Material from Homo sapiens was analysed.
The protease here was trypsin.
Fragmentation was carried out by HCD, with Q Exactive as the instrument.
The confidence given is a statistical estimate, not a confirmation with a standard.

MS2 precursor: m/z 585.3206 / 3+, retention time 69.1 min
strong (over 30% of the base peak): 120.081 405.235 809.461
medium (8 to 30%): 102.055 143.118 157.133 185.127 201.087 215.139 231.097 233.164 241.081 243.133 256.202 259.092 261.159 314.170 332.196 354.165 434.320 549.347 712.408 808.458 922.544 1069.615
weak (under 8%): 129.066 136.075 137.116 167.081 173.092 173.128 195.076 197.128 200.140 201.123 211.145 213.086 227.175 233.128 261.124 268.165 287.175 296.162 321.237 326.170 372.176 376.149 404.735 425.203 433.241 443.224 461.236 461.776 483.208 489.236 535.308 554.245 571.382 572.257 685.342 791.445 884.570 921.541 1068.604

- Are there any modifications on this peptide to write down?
  Yes, the following: a heavy SILAC label on K13 and a heavy SILAC label on R14.

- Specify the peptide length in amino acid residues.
  14 residues in total.

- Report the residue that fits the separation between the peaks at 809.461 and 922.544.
  The interval measures 113.083 and matches leucine or isoleucine (L/I), residue mass 113.084.

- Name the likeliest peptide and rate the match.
  EELEALFLPYDLK[Label:13C(6)15N(2)]R[Label:13C(6)15N(4)]
P(correct): 99%
Not ruled out: none in contention

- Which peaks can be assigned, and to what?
  185.127,y1
321.237,y2
434.320,y3
549.347,y4
712.408,y5
809.461,y6
405.235,y6++
922.544,y7
461.776,y7++
1069.615,y8
535.308,y8++
259.092,b2
372.176,b3
572.257,b5
685.342,b6
791.445,y6-H2O
241.081,b2-H2O
354.165,b3-H2O
483.208,b4-H2O
554.245,b5-H2O
102.055,a1
231.097,a2
173.092,internal-EA-CO
201.087,internal-EA
211.145,internal-LP
215.139,internal-EL-CO
233.128,internal-PY-CO
233.164,internal-LF-CO
243.133,internal-EL
261.124,internal-PY
261.159,internal-LF
296.162,internal-LEA-H2O
314.170,internal-LEA
332.196,internal-ALF
376.149,internal-PYD
461.236,internal-EALF
489.236,internal-LPYD
120.081,F immonium
136.075,Y immonium

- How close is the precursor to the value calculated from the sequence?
  Against the calculated m/z of 585.3212, the error is -1.0 ppm.

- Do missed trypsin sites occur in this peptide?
  No, none.